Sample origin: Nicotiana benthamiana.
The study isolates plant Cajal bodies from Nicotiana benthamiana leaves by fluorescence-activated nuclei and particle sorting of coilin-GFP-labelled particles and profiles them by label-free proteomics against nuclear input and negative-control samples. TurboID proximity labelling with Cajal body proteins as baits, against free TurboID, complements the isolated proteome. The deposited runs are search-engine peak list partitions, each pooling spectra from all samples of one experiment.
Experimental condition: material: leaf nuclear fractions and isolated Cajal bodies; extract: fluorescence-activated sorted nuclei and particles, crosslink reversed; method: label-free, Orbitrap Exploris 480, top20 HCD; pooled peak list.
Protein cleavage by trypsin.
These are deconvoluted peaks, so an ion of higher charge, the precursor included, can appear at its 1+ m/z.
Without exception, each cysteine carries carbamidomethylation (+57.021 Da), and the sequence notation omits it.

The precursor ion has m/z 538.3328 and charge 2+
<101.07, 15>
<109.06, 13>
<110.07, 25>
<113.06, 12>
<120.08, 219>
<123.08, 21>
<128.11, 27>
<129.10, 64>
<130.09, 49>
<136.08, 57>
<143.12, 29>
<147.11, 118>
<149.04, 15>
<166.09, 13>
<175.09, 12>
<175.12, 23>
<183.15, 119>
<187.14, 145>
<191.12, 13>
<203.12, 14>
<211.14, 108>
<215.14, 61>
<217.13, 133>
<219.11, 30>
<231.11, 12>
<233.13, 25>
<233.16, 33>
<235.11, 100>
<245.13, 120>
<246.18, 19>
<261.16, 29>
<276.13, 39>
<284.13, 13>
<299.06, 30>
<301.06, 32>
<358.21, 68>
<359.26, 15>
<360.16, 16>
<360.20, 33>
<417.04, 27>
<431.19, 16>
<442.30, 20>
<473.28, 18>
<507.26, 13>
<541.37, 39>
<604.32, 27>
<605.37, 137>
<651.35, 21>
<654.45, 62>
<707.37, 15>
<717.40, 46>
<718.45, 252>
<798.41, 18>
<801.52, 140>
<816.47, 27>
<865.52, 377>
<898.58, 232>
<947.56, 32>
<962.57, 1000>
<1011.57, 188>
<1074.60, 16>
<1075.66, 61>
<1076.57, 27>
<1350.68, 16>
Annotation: 147.11 y1 | 246.18 y2 | 359.26 y3 | 605.37 y5 | 718.45 y6 | 865.52 y7 | 962.57 y8 | 211.14 b2 | 358.21 b3 | 717.40 b6 | 129.10 y1-H2O | 130.09 y1-NH3 | 442.30 y4-CH4SO | 541.37 y5-CH4SO | 654.45 y6-CH4SO | 801.52 y7-CH4SO | 898.58 y8-CH4SO | 473.28 y8-NH3^2 | 183.15 a2 | 1075.66 parent | 217.13 internal PF-CO | 233.16 internal FL-CO | 245.13 internal PF | 261.16 internal FL | 360.20 internal LVM[Oxidation] | 507.26 internal FLVM[Oxidation] | 604.32 internal PFLVM[Oxidation] | 120.08 imm. F
ID: LPFLVM[Oxidation]IVK, probability 99%
Formula: C53H90N10O11S
Share of listed intensity explained: 75%
Bond coverage: 7 of 8
Neutral mass: 1074.651 Da
Order not fixed by the main ion series: V5-M6